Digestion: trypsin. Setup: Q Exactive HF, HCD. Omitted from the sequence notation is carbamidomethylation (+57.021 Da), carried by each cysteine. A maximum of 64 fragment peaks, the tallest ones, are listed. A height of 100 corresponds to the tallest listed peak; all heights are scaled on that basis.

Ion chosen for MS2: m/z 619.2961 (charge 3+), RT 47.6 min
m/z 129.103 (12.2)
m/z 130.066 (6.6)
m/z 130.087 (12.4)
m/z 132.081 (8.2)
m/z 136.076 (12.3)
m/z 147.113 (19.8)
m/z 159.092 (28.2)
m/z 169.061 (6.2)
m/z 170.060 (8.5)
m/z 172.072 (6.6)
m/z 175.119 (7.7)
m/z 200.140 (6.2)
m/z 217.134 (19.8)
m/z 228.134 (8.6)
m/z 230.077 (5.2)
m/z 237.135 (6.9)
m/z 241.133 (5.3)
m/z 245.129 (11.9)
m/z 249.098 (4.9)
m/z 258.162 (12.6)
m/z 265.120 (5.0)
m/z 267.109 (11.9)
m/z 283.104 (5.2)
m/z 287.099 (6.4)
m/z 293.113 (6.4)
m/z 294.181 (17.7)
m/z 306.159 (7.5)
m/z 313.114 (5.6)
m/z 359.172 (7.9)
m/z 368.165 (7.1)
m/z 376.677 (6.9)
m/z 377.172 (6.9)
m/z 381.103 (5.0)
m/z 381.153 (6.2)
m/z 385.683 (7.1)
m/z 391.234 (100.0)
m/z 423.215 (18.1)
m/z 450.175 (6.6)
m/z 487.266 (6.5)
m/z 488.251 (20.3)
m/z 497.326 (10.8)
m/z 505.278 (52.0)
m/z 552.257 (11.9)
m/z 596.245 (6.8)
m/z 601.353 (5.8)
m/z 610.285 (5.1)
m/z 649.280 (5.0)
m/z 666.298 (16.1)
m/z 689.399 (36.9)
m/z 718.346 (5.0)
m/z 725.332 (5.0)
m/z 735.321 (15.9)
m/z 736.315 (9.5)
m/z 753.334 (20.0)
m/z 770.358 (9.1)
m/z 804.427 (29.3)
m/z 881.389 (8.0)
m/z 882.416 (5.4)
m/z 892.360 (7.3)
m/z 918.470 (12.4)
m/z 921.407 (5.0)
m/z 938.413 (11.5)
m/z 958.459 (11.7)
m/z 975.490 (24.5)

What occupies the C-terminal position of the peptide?
K = lysine.

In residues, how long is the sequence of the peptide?
The peptide is 17 residues long.

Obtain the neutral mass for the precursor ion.
1854.866 Da = 3 × (m/z − 1.00728).

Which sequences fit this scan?
WVHEGGSQGNDAINPFK
Probability correct: 99%
Runners-up: none found

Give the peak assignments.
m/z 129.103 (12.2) [y1-H2O]
m/z 130.066 (6.6) [?]
m/z 130.087 (12.4) [y1-NH3]
m/z 132.081 (8.2) [?]
m/z 136.076 (12.3) [?]
m/z 147.113 (19.8) [y1]
m/z 159.092 (28.2) [immonium W]
m/z 169.061 (6.2) [?]
m/z 170.060 (8.5) [?]
m/z 172.072 (6.6) [int GN]
m/z 175.119 (7.7) [?]
m/z 200.140 (6.2) [int IN-CO]
m/z 217.134 (19.8) [int PF-CO]
m/z 228.134 (8.6) [int IN]
m/z 230.077 (5.2) [int ND]
m/z 237.135 (6.9) [int VH]
m/z 241.133 (5.3) [?]
m/z 245.129 (11.9) [int PF]
m/z 249.098 (4.9) [int HE-H2O]
m/z 258.162 (12.6) [a2]
m/z 265.120 (5.0) [?]
m/z 267.109 (11.9) [int HE]
m/z 283.104 (5.2) [?]
m/z 287.099 (6.4) [int GND]
m/z 293.113 (6.4) [?]
m/z 294.181 (17.7) [y2]
m/z 306.159 (7.5) [?]
m/z 313.114 (5.6) [?]
m/z 359.172 (7.9) [int NPF]
m/z 368.165 (7.1) [b7-H2O 2+]
m/z 376.677 (6.9) [?]
m/z 377.172 (6.9) [b7 2+]
m/z 381.103 (5.0) [?]
m/z 381.153 (6.2) [int HEGG]
m/z 385.683 (7.1) [?]
m/z 391.234 (100.0) [y3]
m/z 423.215 (18.1) [b3]
m/z 450.175 (6.6) [?]
m/z 487.266 (6.5) [y4-H2O]
m/z 488.251 (20.3) [y9 2+]
m/z 497.326 (10.8) [?]
m/z 505.278 (52.0) [y4]
m/z 552.257 (11.9) [b4]
m/z 596.245 (6.8) [?]
m/z 601.353 (5.8) [?]
m/z 610.285 (5.1) [?]
m/z 649.280 (5.0) [?]
m/z 666.298 (16.1) [b6]
m/z 689.399 (36.9) [y6]
m/z 718.346 (5.0) [?]
m/z 725.332 (5.0) [a7]
m/z 735.321 (15.9) [b7-H2O]
m/z 736.315 (9.5) [?]
m/z 753.334 (20.0) [b7]
m/z 770.358 (9.1) [?]
m/z 804.427 (29.3) [y7]
m/z 881.389 (8.0) [b8]
m/z 882.416 (5.4) [?]
m/z 892.360 (7.3) [?]
m/z 918.470 (12.4) [y8]
m/z 921.407 (5.0) [?]
m/z 938.413 (11.5) [b9]
m/z 958.459 (11.7) [y9-NH3]
m/z 975.490 (24.5) [y9]

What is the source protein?
Uncharacterized protein, isoform L (Dmel\CG1674, H9XVM9), residues 315 to 331; the same sequence is also encoded elsewhere (other genes: 1).

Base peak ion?
m/z 391.234 represents y3, namely the last 3 residues (PFK), charge 1+.